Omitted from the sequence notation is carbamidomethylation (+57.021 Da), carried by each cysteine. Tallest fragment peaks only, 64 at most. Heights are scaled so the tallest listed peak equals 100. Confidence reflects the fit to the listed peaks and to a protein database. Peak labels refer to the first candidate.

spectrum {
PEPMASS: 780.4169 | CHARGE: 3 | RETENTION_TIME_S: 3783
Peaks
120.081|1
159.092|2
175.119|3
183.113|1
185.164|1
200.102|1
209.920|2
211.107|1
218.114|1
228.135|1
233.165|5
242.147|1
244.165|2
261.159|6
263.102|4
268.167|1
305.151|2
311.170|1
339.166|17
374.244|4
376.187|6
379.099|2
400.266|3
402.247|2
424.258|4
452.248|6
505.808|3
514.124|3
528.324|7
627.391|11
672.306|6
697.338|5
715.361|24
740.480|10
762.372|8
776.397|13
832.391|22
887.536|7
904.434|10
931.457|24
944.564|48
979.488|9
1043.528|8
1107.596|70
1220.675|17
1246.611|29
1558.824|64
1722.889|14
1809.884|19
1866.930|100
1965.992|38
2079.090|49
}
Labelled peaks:
175.12 y(1)
505.81 y(8)²⁺
776.40 y(13)²⁺
1722.89 y(15)
1809.88 y(16)
1866.93 y(17)
1965.99 y(18)
2079.09 y(19)
261.16 b(2)
374.24 b(3)
233.17 a(2)
120.08 imm F
Best hit: FILVGSGNPEEGELRPQLLDR
Posterior probability: 90%
PTMs: none | Mass error: +0.3 ppm | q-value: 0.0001 | Residues whose order the peaks leave open: F1-I2, G7-N8, P9-E13, L14-D20
Probably mixed in: AAGLNSLVEWDVQR, 2+, precursor 779.41. Ions: b(3) 200.10, y(3) 402.25, y(6) 832.39, y(7) 931.46

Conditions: The sample is from Chlamydomonas reinhardtii. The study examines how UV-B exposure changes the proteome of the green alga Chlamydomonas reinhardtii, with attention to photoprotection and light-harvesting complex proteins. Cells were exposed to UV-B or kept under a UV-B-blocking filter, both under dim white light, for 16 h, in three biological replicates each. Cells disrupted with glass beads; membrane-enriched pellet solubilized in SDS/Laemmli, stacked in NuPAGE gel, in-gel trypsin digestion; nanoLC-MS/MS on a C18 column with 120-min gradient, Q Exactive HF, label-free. Recorded for this sample: material: cells, membrane-enriched pellet; treatment: UV-B; time: 16 h; medium: High Salt Medium. The digesting enzyme was trypsin. Instrument = Q Exactive HF.